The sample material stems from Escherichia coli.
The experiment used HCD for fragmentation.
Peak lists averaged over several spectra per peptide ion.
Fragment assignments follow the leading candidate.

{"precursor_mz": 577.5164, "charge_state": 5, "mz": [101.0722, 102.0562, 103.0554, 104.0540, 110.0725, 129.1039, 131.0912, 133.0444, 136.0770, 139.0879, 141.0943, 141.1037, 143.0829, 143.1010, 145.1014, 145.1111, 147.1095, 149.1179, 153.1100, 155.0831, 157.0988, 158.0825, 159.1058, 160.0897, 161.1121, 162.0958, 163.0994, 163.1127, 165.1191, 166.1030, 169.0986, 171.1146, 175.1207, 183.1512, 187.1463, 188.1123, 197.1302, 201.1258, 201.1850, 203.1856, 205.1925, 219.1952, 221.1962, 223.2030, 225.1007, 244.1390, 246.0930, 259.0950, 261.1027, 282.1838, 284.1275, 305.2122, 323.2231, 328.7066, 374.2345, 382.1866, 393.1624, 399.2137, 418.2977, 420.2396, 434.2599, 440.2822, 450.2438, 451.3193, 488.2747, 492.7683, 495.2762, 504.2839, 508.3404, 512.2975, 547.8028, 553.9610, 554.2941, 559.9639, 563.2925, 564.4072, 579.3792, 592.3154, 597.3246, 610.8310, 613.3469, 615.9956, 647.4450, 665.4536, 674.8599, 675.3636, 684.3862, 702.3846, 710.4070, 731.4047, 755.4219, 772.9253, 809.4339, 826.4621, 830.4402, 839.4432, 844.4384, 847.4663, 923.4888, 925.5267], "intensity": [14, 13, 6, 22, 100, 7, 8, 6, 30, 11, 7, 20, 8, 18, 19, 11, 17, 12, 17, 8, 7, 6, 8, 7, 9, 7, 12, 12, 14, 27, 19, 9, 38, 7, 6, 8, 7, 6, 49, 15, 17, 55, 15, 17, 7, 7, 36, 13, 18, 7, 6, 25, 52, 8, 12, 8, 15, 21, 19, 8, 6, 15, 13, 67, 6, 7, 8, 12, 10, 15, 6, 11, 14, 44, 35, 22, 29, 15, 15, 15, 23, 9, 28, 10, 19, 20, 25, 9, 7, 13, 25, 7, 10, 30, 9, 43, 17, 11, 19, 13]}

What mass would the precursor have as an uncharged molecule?
2882.546 Da, which is the difference m/z − 1.00728 multiplied by 5.

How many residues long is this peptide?
Its length is 23 residues.

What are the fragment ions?
101.0722 immonium Q; 102.0562 immonium E; 110.0725 immonium H; 136.0770 immonium Y; 175.1207 y1+; 282.1838 int(PAI); 284.1275 int(DPA); 305.2122 tag ion; 382.1866 y3-NH3+; 399.2137 y3+; 440.2822 a1+; 450.2438 b8+++; 492.7683 b5++; 495.2762 y4-NH3+; 512.2975 y4+; 559.9639 b11+++; 592.3154 b12+++; 597.3246 b2+; 610.8310 b7++; 613.3469 y5+; 615.9956 b13+++; 674.8599 b8++; 675.3636 b8++ iso1; 684.3862 y6+; 710.4070 b3+; 731.4047 b9++; 755.4219 y7+; 772.9253 b10-H2O++; 809.4339 y8-NH3+; 826.4621 y8+; 830.4402 b11-H2O++; 839.4432 b11++; 847.4663 b4+; 923.4888 b13++; 925.5267 y9+

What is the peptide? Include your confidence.
1. [iTRAQ8plex]-YELHHHVQITDPAIVAAATLSHR (confident)

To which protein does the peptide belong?
Chaperone protein ClpB (clpB, P63284), residues 357 to 379.

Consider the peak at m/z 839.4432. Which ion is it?
Peak m/z 839.4432 -> b11++: the first 11 residues (YELHHHVQITD), charge 2+.

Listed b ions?
b2, b3, b4, b5, b7, b8, b9, b11, b12 and b13.

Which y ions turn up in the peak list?
y1, y3, y4, y5, y6, y7, y8 and y9.